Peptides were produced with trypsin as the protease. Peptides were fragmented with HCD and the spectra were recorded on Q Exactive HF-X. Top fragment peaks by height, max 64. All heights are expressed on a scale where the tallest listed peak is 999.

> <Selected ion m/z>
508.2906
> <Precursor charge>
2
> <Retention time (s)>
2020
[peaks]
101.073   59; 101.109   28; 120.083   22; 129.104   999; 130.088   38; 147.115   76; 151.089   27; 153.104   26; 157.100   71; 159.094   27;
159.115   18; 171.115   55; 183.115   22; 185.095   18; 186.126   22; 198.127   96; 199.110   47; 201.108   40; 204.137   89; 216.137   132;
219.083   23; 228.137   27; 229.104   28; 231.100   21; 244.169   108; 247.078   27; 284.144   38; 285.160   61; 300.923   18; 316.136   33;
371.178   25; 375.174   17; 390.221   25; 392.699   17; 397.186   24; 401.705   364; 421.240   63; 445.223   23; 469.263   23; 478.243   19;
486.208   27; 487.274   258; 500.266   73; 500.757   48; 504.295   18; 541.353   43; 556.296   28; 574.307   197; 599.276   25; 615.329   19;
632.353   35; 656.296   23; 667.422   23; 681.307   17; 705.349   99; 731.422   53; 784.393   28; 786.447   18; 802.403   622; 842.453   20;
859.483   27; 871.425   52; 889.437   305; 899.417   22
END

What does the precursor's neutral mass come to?
The value is 1014.567 Da, the product of (m/z − 1.00728) and 2.

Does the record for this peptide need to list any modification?
Modified: yes (oxidation on M6).

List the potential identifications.
  GVQVQM[+15.9949]IPK	0.99

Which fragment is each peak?
101.073 (Q immonium), 101.109 (K immonium), 129.104 (a2), 130.088 (y1-NH3), 147.115 (y1), 157.100 (b2), 244.169 (y2), 285.160 (b3), 375.174 (int(VQM[+15.9949])), 504.295 (y4), 615.329 (y5-NH3), 632.353 (y5), 667.422 (y6-CH4SO), 731.422 (y6), 842.453 (y7-NH3), 859.483 (y7)

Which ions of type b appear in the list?
b2 and b3.

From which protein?
23S rRNA (Guanosine(2251)-2'-O)-methyltransferase RlmB (rlmB, A0A1D2KGZ7, Brochothrix thermosphacta), residues 47 to 55.